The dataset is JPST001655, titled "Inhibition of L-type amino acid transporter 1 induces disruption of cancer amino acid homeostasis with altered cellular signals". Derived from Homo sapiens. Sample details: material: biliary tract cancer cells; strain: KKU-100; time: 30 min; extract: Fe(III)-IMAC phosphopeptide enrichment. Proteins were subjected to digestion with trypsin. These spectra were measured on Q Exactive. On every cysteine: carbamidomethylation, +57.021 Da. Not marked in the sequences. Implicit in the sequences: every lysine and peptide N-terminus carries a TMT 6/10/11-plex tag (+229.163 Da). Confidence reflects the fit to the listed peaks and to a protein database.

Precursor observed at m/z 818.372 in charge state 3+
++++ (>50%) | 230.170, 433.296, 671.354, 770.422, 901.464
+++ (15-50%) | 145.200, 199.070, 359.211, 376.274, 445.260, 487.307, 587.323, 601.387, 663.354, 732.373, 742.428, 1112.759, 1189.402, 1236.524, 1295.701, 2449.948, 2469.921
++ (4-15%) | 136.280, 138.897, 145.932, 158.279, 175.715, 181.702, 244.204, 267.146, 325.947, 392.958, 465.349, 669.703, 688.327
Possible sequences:
1) TNPEVMVVES[Phospho]DLS[Phospho]DDGK - 0.99
Elemental formula: C91[13C]8H165N21[15N]2O42P2S
Calculated monoisotopic mass: 2452.0887 Da
Intensity explained: 57%
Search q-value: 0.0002
Source protein: Cell division cycle-associated 7-like protein (CDCA7L, Q96GN5)
Peaks accounted for: y1+ at 376.27 | y2+ at 433.30 | y4+ at 663.35 | b2+ at 445.26 | b4+ at 671.35 | b5+ at 770.42 | b6+ at 901.46 | y5-H3PO4+ at 732.37 | a5+ at 742.43 | cleaved tag at 230.17